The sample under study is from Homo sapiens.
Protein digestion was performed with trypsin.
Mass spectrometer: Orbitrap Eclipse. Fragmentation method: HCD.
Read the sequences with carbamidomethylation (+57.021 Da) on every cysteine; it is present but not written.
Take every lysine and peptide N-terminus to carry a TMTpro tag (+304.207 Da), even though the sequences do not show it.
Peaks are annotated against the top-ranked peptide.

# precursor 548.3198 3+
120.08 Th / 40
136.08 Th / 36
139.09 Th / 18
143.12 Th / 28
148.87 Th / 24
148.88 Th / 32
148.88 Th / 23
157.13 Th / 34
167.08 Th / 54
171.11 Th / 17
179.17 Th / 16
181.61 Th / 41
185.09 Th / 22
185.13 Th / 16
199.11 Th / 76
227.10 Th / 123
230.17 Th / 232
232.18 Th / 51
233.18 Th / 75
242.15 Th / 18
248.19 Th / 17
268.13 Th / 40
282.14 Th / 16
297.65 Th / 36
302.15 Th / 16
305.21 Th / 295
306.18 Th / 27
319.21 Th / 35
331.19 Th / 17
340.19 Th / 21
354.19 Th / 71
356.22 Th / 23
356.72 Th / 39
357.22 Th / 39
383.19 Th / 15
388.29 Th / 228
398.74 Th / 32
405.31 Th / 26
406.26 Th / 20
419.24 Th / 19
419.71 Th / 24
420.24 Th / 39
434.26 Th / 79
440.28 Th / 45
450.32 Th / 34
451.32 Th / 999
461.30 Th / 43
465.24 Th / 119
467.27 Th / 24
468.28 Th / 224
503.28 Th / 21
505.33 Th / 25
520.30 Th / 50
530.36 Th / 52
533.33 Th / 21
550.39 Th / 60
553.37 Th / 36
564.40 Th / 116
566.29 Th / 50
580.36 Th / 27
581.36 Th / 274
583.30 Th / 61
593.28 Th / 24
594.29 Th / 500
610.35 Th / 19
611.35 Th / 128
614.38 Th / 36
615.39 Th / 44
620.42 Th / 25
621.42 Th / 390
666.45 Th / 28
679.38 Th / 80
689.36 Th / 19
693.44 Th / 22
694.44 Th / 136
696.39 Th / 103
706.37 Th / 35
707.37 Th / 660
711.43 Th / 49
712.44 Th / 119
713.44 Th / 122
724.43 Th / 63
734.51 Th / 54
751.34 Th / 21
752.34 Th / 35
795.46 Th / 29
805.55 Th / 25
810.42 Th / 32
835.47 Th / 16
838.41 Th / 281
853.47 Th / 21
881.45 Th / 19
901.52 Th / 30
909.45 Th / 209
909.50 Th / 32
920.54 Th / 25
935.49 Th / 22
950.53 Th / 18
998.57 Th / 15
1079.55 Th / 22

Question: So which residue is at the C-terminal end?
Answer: Lysine (K).

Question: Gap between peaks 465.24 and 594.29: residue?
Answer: Spacing 129.05 -> glutamate (E), residue mass 129.04.

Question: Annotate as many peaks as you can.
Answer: 451.32 [y1 +K] | 564.40 [y2 +L] | 621.42 [y3 +G] | 734.51 [y4 +L] | 805.55 [y5 +A] | 465.24 [b1 +C] | 594.29 [b2 +E] | 707.37 [b3 +L] | 838.41 [b4 +M] | 909.45 [b5 +A] | 1079.55 [b7 +LG] | 689.36 [b3-H2O] | 566.29 [a2] | 679.38 [a3] | 810.42 [a4] | 881.45 [a5] | 143.12 [int(LG-CO)] | 157.13 [int(AL-CO)] | 171.11 [int(LG)] | 185.13 [int(AL)] | 242.15 [int(ALG)] | 305.21 [intact tag]

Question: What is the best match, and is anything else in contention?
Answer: CELMALGLK (0.99)

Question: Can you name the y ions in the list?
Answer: y1, y2, y3, y4 and y5.